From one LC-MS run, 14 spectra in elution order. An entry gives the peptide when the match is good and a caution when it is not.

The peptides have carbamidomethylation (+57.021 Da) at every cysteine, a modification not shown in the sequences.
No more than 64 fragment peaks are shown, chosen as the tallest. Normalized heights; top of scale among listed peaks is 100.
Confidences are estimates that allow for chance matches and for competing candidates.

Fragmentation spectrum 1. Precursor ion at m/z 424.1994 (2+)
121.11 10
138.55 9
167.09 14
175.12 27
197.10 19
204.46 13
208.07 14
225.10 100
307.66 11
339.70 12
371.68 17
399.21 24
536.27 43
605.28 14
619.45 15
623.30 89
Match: SHSHSHR (0.98)
Modified residues: none
Molecular formula: C33H50N16O11
Error: -0.3 ppm
Matched intensity: 77%
Cleavages seen: 4 of 6
Order not shown by the fragments: S1-H2, S5-H6
Marked peaks:
225.10 → b2
623.30 → y5
536.27 → y4
175.12 → y1
399.21 → y3
197.10 → a2
371.68 → y6-18(2+)
605.28 → y5-18

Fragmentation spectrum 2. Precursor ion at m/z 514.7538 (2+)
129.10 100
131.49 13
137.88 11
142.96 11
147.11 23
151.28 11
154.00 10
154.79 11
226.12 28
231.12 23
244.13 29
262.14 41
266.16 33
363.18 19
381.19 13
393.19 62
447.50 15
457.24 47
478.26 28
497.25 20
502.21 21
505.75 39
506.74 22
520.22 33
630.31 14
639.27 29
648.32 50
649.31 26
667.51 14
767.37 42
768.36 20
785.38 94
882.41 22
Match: DKHKEEDK (0.99)
Modified residues: none
Molecular formula: C42H69N13O17
Error: -0.4 ppm
Matched intensity: 75%
Cleavages seen: 6 of 7
Order not shown by the fragments: none
Marked peaks:
129.10 → y1-18
785.38 → y6
393.19 → y6(2+)
648.32 → y5
457.24 → y7(2+)
767.37 → b6
262.14 → y2
505.75 → p-18(2+)
520.22 → y4
266.16 → internal KH
244.13 → b2
226.12 → b2-18
147.11 → y1
882.41 → b7
502.21 → y4-18
768.36 → y6-17
363.18 → b3-18
630.31 → y5-18
381.19 → b3

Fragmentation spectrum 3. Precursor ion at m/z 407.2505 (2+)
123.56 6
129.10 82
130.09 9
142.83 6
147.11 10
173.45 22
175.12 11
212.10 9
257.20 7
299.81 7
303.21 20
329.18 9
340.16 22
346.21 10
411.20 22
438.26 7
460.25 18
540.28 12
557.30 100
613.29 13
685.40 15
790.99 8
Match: KKPNQAK (0.99)
Modified residues: none
Molecular formula: C35H64N12O10
Error: -0.5 ppm
Matched intensity: 76%
Cleavages seen: 5 of 6
Order not shown by the fragments: Q5-A6
Marked peaks:
557.30 → y5
129.10 → y1-18
340.16 → internal PNQ
411.20 → internal PNQA
460.25 → y4
685.40 → y6
540.28 → y5-17
346.21 → y3
147.11 → y1
130.09 → y1-17
212.10 → internal PN
329.18 → y3-17
257.20 → b2

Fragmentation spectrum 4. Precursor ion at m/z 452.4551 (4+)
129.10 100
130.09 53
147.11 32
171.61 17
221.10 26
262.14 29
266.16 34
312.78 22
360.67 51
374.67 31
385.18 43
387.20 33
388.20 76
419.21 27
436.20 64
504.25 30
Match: HKSEEHNDKEHSSDK (0.90)
Modified residues: none
Molecular formula: C72H111N25O30
Error: -0.9 ppm
Matched intensity: 51%
Cleavages seen: 5 of 14
Order not shown by the fragments: H1-K2, S3-H6, N7-H11
Marked peaks:
129.10 → y1-18
436.20 → y4
130.09 → y1-17
266.16 → b2
147.11 → y1
374.67 → b6(2+)
262.14 → y2

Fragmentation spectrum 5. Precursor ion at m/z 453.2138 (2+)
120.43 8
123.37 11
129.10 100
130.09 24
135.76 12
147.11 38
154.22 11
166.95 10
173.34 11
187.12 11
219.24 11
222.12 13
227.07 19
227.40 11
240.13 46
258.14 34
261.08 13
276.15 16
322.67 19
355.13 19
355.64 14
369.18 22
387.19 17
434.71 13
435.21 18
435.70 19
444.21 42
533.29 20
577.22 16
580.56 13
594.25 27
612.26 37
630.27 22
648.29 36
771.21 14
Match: EKEENEK (0.75); or EDQKEEK (0.10)
Marked peaks (top candidate):
129.10 → y1-18
240.13 → b2-18
444.21 → p-18(2+)
147.11 → y1
612.26 → b5-18
648.29 → y5
258.14 → b2
130.09 → y1-17
630.27 → b5
369.18 → b3-18
387.19 → b3
276.15 → y2

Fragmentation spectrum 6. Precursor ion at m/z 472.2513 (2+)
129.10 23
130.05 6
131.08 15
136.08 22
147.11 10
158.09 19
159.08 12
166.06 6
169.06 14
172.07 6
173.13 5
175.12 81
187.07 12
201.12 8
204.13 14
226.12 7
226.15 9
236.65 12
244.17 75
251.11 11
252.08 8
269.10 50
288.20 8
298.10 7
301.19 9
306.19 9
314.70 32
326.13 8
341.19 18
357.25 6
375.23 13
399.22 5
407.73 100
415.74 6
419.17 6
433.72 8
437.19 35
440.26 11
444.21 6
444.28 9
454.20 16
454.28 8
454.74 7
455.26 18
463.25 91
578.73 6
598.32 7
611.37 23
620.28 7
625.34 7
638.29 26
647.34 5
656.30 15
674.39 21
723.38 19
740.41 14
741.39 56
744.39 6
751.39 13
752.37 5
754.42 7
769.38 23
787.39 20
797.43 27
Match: EGERPSLR (0.99)
Modified residues: none
Molecular formula: C38H66N14O14
Error: -0.3 ppm
Matched intensity: 58%
Cleavages seen: 7 of 7
Order not shown by the fragments: none
Marked peaks:
407.73 → y7(2+)
463.25 → p-18(2+)
175.12 → y1
741.39 → a7
314.70 → y5(2+)
797.43 → y7-17
638.29 → b6-18
769.38 → b7
611.37 → y5-17
158.09 → y1-17
455.26 → y4-17
341.19 → internal RPS
454.20 → b4-18
656.30 → b6
169.06 → b2-18
740.41 → y6-17
375.23 → y3
159.08 → a2
236.65 → y4(2+)
187.07 → b2
306.19 → y5-17(2+)
454.28 → y4-18
288.20 → y2
201.12 → internal SL
298.10 → b3-18
173.13 → internal SL-28
399.22 → y7-17(2+)

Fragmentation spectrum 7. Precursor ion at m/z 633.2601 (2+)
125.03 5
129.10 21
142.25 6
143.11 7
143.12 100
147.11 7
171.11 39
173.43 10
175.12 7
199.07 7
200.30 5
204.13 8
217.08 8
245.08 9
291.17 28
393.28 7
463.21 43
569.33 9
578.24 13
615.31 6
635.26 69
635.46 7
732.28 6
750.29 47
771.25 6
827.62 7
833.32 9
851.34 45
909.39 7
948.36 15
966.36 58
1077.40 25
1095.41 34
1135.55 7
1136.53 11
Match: GLEDTDGDGDSGK (0.99)
Modified residues: none
Molecular formula: C48H76N14O26
Error: +0.1 ppm
Matched intensity: 82%
Cleavages seen: 10 of 12
Order not shown by the fragments: G1-L2, G9-D10
Marked peaks:
143.12 → a2
635.26 → y7
966.36 → y10
750.29 → y8
851.34 → y9
463.21 → y5
171.11 → b2
1095.41 → y11
291.17 → y3
1077.40 → y11-18
129.10 → y1-18
578.24 → y6
833.32 → y9-18
245.08 → internal ED
217.08 → internal DT
204.13 → y2
147.11 → y1
199.07 → internal DT-18
732.28 → y8-18

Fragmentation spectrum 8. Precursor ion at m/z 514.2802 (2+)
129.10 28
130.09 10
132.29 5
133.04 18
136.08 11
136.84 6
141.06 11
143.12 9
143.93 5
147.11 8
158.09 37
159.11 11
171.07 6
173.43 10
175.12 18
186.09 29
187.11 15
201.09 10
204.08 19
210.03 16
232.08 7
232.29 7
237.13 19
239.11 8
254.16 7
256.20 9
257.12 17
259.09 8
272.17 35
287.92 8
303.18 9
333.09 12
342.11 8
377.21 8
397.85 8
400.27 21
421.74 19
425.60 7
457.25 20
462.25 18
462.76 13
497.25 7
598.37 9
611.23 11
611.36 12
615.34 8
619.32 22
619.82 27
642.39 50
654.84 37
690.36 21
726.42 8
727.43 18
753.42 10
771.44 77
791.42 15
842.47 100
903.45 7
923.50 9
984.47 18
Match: NAAEELKPR (0.99)
Modified residues: none
Molecular formula: C43H74N14O15
Error: +0.0 ppm
Matched intensity: 46%
Cleavages seen: 7 of 8
Order not shown by the fragments: E5-L6
Marked peaks:
842.47 → y7
771.44 → y6
642.39 → y5
158.09 → a2
272.17 → y2
186.09 → b2
400.27 → y3
457.25 → y8(2+)
421.74 → y7(2+)
175.12 → y1
257.12 → b3
201.09 → internal AE
753.42 → y6-18
239.11 → b3-18
259.09 → internal EE
254.16 → y2-18

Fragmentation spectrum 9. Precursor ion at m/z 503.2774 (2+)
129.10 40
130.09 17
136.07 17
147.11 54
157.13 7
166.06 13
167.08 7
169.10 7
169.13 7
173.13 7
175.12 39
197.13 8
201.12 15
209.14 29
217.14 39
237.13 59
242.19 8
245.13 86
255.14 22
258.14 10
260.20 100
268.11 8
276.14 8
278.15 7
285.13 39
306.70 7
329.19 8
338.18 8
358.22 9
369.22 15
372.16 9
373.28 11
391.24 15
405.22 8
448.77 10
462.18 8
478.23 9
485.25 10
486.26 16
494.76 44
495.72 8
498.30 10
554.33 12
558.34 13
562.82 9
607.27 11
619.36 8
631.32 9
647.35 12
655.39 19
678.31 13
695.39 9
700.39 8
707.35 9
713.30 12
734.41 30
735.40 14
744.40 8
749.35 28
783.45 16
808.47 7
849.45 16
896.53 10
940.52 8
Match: RDVYLSPR (0.98)
Modified residues: none
Molecular formula: C44H72N14O13
Error: -0.1 ppm
Matched intensity: 16%
Cleavages seen: 4 of 7
Order not shown by the fragments: V3-L5, S6-P7
Marked peaks:
494.76 → p-17(2+)
175.12 → y1
734.41 → y6
255.14 → y2-17
136.07 → Y immonium
849.45 → y7
647.35 → b5

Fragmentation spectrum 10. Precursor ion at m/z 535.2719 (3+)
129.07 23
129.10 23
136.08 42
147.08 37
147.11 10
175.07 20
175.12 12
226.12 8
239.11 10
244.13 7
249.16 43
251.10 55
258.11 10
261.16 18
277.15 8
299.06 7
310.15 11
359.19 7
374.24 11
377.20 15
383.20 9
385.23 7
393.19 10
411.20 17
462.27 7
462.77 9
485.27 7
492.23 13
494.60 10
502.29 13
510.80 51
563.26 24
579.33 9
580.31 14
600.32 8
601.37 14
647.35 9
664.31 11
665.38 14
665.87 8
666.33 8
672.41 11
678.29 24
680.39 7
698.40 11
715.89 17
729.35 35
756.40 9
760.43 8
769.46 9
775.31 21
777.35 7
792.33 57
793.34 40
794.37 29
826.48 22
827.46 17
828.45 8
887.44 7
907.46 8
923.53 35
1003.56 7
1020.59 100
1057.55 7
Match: HSLLEHMSLHSGQK (0.90)
Modified residues: none
Molecular formula: C68H110N22O21S
Error: +0.1 ppm
Matched intensity: 9%
Cleavages seen: 4 of 13
Order not shown by the fragments: H1-E5, S8-Q13
Marked peaks:
729.35 → b13(2+)
129.10 → y1-18
580.31 → b5
147.11 → y1
756.40 → y7
359.19 → b6(2+)
887.44 → y8
Likely interfering peptide: SSTATHPPGPAVQLNK, charge 3, m/z 535.62; its peaks: b2 175.07, y2 261.16, y3 374.24, y6 672.41, y7 769.46, y8 826.48, y9 923.53, y10 1020.59

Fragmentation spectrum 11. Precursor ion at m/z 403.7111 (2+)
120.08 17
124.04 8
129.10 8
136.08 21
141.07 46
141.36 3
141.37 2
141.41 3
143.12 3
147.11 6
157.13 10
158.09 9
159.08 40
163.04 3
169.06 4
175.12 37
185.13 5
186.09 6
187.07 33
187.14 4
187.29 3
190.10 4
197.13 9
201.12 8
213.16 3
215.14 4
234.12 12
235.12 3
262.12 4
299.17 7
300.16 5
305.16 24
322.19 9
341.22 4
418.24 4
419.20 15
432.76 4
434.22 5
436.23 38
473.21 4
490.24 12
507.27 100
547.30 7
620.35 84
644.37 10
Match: GELANFR (0.99)
Modified residues: none
Molecular formula: C35H55N11O11
Error: -0.7 ppm
Matched intensity: 72%
Cleavages seen: 5 of 6
Order not shown by the fragments: G1-E2
Marked peaks:
507.27 → y4
620.35 → y5
159.08 → a2
436.23 → y3
175.12 → y1
187.07 → b2
305.16 → y2-17
120.08 → F immonium
419.20 → y3-17
490.24 → y4-17
234.12 → internal NF-28
157.13 → internal LA-28
158.09 → y1-17
322.19 → y2
299.17 → internal LAN
186.09 → internal AN
185.13 → internal LA
300.16 → b3
169.06 → b2-18
262.12 → internal NF

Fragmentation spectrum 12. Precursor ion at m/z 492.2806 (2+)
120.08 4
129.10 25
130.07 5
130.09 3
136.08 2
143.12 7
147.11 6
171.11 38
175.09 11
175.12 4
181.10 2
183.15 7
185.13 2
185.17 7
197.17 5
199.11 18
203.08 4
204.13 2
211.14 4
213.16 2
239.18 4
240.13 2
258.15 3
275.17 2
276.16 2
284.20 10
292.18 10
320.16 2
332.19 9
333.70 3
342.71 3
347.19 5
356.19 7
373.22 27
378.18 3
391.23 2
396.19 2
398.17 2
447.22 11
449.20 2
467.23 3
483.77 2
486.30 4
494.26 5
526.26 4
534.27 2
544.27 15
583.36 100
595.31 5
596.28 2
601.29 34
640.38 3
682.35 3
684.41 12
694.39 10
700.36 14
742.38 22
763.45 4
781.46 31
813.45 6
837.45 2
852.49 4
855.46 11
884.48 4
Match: KIFTFAEK (0.90)
Modified residues: none
Molecular formula: C48H74N10O12
Error: -2.2 ppm
Matched intensity: 17%
Cleavages seen: 7 of 7
Order not shown by the fragments: none
Marked peaks:
129.10 → y1-18
742.38 → y6
855.46 → y7
147.11 → y1
595.31 → y5
347.19 → y3
494.26 → y4
120.08 → F immonium
130.09 → y1-17
258.15 → y2-18
483.77 → p-17(2+)
276.16 → y2
837.45 → b7
Likely interfering peptide: MAPTPIPTR, charge 2, m/z 492.27; its peaks: y1 175.12, b2 203.08, y3 373.22, y4 486.30, y5 583.36, y6 684.41, y7 781.46, y8 852.49

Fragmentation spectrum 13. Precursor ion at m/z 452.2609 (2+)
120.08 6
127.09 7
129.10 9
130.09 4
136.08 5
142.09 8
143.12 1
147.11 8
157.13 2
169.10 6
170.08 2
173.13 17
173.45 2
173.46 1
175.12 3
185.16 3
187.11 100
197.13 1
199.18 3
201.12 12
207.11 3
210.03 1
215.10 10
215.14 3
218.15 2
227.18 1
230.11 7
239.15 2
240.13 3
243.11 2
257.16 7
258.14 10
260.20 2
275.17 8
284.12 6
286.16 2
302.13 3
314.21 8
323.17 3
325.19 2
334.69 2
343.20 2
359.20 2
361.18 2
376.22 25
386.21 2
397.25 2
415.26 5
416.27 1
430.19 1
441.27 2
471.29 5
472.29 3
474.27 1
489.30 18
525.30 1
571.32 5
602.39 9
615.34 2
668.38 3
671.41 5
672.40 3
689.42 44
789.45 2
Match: DVSLLTQK (0.99)
Modified residues: none
Molecular formula: C39H70N10O14
Error: -0.1 ppm
Matched intensity: 77%
Cleavages seen: 6 of 7
Order not shown by the fragments: D1-V2
Marked peaks:
187.11 → a2
689.42 → y6
376.22 → y3
489.30 → y4
173.13 → internal SL-28
201.12 → internal SL
215.10 → b2
258.14 → y2-17
129.10 → y1-18
602.39 → y5
147.11 → y1
275.17 → y2
314.21 → internal SLL
257.16 → y2-18
230.11 → internal TQ
284.12 → b3-18
415.26 → internal SLLT
671.41 → y6-18
471.29 → y4-18
130.09 → y1-17
199.18 → internal LL-28
302.13 → b3
215.14 → internal LT
325.19 → internal LTQ-18
343.20 → internal LTQ
359.20 → y3-17
197.13 → internal LT-18
227.18 → internal LL

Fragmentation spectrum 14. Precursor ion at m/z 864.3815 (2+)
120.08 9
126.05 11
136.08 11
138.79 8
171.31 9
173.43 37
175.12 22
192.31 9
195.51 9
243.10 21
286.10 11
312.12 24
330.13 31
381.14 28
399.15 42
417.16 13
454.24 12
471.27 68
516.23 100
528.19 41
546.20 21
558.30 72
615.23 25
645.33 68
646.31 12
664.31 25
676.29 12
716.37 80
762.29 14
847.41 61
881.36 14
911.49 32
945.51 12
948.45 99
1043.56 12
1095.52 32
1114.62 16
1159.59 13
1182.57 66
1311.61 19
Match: [Acetyl]-AESSESFTMASSPAQR (0.99)
Modified residues: acetylation on the N-terminus
Molecular formula: C70H110N20O29S
Error: +0.9 ppm
Matched intensity: 70%
Cleavages seen: 12 of 15
Order not shown by the fragments: A1-E2, P13-Q15
Marked peaks:
948.45 → y9
716.37 → y7
558.30 → y5
645.33 → y6
471.27 → y4
1182.57 → y11
847.41 → y8
399.15 → b4-18
528.19 → b5-18
1095.52 → y10
330.13 → b3
615.23 → b6-18
312.12 → b3-18
175.12 → y1
546.20 → b5
243.10 → b2
1311.61 → y12
881.36 → b8
762.29 → b7-18
417.16 → b4
454.24 → y4-17
120.08 → F immonium

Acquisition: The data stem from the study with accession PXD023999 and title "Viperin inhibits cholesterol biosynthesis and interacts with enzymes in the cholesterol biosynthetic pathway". The sample derives from Homo sapiens. The study asks how the antiviral protein viperin affects cholesterol biosynthesis and which proteins it binds. FLAG-tagged viperin or empty vector was expressed in HEK293T cells, and anti-FLAG immunoprecipitates were analysed by label-free proteomics in triplicate to define the viperin interactome. Conditions of this sample: strain: HEK293T; material: cells; genotype: 3x-FLAG empty vector; treatment: anti-FLAG pull-down; extract: anti-FLAG immunoprecipitation. The enzyme used for digestion was trypsin. Acquisition: HCD on Orbitrap Fusion.